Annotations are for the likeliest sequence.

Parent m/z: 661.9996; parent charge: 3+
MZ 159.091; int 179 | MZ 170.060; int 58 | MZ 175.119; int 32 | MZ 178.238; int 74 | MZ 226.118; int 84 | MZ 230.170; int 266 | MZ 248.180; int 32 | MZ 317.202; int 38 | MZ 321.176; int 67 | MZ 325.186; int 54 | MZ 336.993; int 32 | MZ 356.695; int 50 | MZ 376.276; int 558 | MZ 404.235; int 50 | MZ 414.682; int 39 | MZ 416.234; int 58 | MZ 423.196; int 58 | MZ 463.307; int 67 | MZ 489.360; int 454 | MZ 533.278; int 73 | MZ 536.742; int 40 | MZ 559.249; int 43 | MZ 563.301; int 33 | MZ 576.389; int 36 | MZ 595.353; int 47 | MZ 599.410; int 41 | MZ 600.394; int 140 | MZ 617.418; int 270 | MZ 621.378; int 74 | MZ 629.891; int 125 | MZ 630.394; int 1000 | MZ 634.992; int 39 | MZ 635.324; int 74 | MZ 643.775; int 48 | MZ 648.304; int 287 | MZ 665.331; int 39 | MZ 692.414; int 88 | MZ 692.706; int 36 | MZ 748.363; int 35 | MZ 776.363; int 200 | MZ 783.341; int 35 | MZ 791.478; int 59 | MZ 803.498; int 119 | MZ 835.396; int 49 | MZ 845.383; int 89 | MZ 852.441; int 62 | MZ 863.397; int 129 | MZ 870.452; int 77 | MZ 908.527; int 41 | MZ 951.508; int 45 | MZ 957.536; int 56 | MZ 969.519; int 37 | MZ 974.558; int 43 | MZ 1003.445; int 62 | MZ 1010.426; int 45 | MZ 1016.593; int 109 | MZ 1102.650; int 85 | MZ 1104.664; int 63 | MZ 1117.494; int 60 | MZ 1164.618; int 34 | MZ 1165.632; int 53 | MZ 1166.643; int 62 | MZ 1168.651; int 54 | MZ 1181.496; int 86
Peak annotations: {"376.276": "y1 +K[+229.1629]", "489.360": "y2 +I", "617.418": "y3 +Q", "803.498": "y4 +W", "974.558": "y6 +GN", "317.202": "b1 +[+229.1629]-S", "404.235": "b2 +S", "533.278": "b3 +E", "648.304": "b4 +D", "776.363": "b5 +Q", "863.397": "b6 +S", "1010.426": "b7 +M[+15.9949]", "1181.496": "b9 +GN", "599.410": "y3-H2O", "600.394": "y3-NH3", "957.536": "y6-NH3", "845.383": "b6-H2O", "1117.494": "b9-CH4SO", "748.363": "a5", "835.396": "a6", "159.091": "imm W", "230.170": "intact tag"}
Assignment: [+229.1629]-SSEDQSM[+15.9949]GNWQIK[+229.1629]
ID confidence: 99%
Competing matches: n/a
Mods: a TMT 6/10/11-plex tag on the N-terminus, oxidation on M7 and a TMT 6/10/11-plex tag on K13
Cleavages seen: 11 of 12
Source protein: Lamin A/C (LMNA, A0ABI7X951)
Residues: 458-470
Taxon: Felis catus
Precursor neutral mass: 1982.977 Da

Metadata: Organism of origin: Felis catus. Experimental condition: material: kidney cortex. Proteins were subjected to digestion with trypsin. Acquired on Orbitrap Fusion Lumos.